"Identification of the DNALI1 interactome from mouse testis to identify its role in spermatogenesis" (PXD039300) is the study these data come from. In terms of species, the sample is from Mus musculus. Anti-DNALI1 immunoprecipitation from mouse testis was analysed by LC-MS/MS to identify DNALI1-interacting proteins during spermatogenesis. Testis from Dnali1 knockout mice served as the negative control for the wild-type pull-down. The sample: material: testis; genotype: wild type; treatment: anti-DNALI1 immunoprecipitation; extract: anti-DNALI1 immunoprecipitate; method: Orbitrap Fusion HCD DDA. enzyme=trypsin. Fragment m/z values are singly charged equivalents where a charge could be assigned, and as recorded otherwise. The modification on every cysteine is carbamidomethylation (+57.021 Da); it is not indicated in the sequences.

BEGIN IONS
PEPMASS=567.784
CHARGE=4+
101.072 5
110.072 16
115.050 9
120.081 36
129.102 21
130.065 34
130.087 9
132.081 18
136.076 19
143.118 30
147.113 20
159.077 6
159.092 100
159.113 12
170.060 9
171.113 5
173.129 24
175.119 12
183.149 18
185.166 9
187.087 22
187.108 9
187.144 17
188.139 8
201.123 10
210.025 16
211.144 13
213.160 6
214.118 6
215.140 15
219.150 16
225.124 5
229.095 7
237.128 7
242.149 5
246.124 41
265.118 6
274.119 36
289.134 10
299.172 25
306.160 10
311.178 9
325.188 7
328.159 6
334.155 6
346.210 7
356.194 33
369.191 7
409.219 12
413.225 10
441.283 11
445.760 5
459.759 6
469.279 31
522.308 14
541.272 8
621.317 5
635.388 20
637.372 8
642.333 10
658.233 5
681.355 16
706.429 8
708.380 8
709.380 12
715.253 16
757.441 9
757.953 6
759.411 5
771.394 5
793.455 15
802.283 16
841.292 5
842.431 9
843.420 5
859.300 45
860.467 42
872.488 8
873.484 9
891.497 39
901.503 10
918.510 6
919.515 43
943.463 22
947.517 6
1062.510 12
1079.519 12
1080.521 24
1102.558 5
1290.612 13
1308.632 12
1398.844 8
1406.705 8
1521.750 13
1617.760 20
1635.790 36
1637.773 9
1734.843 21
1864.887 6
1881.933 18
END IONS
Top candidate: ISWFVNNVEVHTAQ[+0.9840]TQTHR
Estimated confidence: 95%
PTMs: deamidation on Q14
Calculated monoisotopic mass: 2267.1083 Da
Explained intensity: 28%
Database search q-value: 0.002
Precursor neutral mass: 2267.107 Da
Order not shown by the fragments: I1-S2, N7-V8, E9-V10, T12-Q14, T15-Q16, T17-H18
Labelled peaks: Q immonium = 101.072; H immonium = 110.072; F immonium = 120.081; W immonium = 159.092; a2 = 173.129; y1 = 175.119; b2 = 201.123; b3-H2O = 369.191; int. VHTA = 409.219; y3 = 413.225; y5 = 642.333; b7-H2O = 843.420; y8 = 943.463; y9-H2O = 1062.510; y9 = 1080.521; y11-H2O = 1290.612; y11 = 1308.632; y13 = 1521.750; y14 = 1635.790; y15 = 1734.843; y16-NH3 = 1864.887; y16 = 1881.933